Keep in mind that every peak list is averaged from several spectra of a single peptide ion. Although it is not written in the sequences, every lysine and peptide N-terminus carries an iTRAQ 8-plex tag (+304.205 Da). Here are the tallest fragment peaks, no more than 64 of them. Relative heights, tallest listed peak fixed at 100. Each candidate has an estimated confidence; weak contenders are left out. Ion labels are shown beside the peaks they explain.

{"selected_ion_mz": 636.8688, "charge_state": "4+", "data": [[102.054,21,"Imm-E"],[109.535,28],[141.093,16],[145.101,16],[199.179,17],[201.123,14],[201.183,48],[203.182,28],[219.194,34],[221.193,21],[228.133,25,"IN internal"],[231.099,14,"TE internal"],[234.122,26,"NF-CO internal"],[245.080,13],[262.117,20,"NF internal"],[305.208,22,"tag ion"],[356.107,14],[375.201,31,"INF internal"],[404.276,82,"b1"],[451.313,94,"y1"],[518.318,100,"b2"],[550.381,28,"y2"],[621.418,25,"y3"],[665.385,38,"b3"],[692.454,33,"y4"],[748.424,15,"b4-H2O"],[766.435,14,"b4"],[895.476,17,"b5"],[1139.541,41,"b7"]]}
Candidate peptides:
* VNFTEEDLLINFLAAVK (confident, 99%)
Mods: only the fixed ones
Monoisotopic mass: 2543.4460 Da
Explained intensity: 72%
Bonds covered: 10 of 16
From protein: Large ribosomal subunit protein uL1c (RPL1, Q9LY66)

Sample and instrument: The sample originates from Arabidopsis thaliana. MS2 fragmentation method: HCD.